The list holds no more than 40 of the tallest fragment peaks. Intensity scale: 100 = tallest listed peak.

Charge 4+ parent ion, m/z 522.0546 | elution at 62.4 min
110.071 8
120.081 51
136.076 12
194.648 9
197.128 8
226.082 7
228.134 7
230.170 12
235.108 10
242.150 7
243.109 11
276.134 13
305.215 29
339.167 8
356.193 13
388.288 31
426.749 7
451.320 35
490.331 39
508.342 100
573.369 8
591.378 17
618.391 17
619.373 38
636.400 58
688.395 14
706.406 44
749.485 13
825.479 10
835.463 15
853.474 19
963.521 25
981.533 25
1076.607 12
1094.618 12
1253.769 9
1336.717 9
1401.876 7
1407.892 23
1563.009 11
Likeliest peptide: K[TMTpro]GTDFQLNQLQGK[TMTpro] - 0.90; [TMTpro]-KGTDFQLNQLQGK[TMTpro] - 0.10
Formula: C80[13C]14H155N21[15N]4O27
Calculated monoisotopic mass: 2084.1875 Da
Explained intensity: 80%
Backbone bonds with an ion: 10 of 12
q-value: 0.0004
Measured neutral mass: 2084.189 Da
Order not fixed by the main ion series: K1-G2, N8-Q9
Ions assigned (top candidate): 120.081 = imm(F) | 228.134 = int(LN) | 242.150 = int(QL) | 243.109 = int(NQ) | 276.134 = int(FQ) | 305.215 = tag ion | 356.193 = int(QLN) | 451.320 = y1 | 490.331 = b2 | 508.342 = y2 | 573.369 = b3-H2O | 591.378 = b3 | 618.391 = y3-H2O | 619.373 = y3-NH3 | 636.400 = y3 | 688.395 = b4-H2O | 706.406 = b4 | 749.485 = y4 | 825.479 = a5 | 835.463 = b5-H2O | 853.474 = b5 | 963.521 = b6-H2O | 981.533 = b6 | 1076.607 = b7-H2O | 1094.618 = b7 | 1336.717 = b9

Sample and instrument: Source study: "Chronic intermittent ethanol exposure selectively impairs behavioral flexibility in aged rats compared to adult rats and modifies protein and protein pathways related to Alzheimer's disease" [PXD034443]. Species of origin: Rattus norvegicus. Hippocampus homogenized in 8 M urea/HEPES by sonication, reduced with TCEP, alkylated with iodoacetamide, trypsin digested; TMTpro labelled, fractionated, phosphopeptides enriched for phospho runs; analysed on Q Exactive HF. The sample: material: hippocampus; time: young adult (8 weeks old at start); tmt mix: ethanol gavage and water gavage rats; fraction: 5. The protein sample was treated with trypsin for digestion. The mass spectrometer used for acquisition was Q Exactive HF.